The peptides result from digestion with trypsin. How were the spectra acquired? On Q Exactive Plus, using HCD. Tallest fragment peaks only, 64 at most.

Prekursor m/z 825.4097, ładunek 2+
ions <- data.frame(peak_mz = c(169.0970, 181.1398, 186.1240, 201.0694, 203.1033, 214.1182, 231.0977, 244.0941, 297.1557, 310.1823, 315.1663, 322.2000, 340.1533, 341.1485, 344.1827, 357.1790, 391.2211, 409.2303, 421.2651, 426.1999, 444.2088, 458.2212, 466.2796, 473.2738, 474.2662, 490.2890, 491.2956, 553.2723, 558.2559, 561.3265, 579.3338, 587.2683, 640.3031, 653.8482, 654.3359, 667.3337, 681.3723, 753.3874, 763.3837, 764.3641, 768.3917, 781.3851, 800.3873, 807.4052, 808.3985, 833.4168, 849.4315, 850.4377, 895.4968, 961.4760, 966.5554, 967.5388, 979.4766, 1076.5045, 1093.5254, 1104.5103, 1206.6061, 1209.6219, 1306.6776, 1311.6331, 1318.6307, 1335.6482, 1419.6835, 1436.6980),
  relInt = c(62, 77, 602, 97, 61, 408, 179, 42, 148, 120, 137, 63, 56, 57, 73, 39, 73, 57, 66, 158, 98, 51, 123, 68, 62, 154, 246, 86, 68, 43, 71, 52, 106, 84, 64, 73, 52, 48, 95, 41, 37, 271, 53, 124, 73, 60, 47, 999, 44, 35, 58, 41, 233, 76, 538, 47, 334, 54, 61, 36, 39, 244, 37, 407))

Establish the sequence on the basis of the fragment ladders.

The precursor at m/z 825.4097, charge 2+, has a neutral mass of 1648.805 Da.

y series (read from the C-terminus; start 19.018, water plus a proton):
y1 181.1398: +162.1220 = R(+6.02)
y2 310.1823: +129.0425 = E
y4 553.2723: +243.0900 = tentatively D + Q, or E + N, or G + W, order unknown
y5 640.3031: +87.0308 = S
y6 753.3874: +113.0843 = L/I
y7 850.4377: +97.0503 = P
y8 979.4766: +129.0389 = E
y9 1093.5254: +114.0488 = N
y10 1206.6061: +113.0807 = L/I
y11 1335.6482: +129.0421 = E
y12 1436.6980: +101.0498 = T
The gap from the last y ion to the whole peptide (MH+) is 213.11, which corresponds to tentatively G + R, or N + V, order unknown

b ions in order from the N-terminus, measured from a proton (1.007):
b2 214.1182: +213.1109 = tentatively G + R, or N + V, order unknown
b3 315.1663: +101.0481 = T
b4 444.2088: +129.0425 = E
b ion 800.3873: +356.1785 = a stretch of undetermined residues

Together the steps give [gap 213.1109]TELNEPLS[gap 243.0900]ER(+6), with each open stretch written as its mass. Mass does not tell L from I, so L stands for either.

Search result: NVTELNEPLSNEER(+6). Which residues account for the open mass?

The gap of 213.1109 is NV, calculated 213.111.
The gap of 243.0900 is NE, calculated 243.086.
The whole peptide comes to 1648.800 Da, against 1648.805 measured.

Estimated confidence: 99%
Peak assignments:
181.1398 y1
186.1240 a2
203.1033 TE-CO internal
214.1182 b2
231.0977 TE internal
244.0941 NE internal
297.1557 b3-H2O
310.1823 y2
315.1663 b3
341.1485 NEP internal
344.1827 TEL internal
357.1790 ELN internal
426.1999 b4-H2O
444.2088 b4
553.2723 y4
640.3031 y5
753.3874 y6
768.3917 y13 2+
800.3873 b7
833.4168 y7-NH3
850.4377 y7
961.4760 y8-H2O
979.4766 y8
1076.5045 y9-NH3
1093.5254 y9
1206.6061 y10
1318.6307 y11-NH3
1335.6482 y11
1419.6835 y12-NH3
1436.6980 y12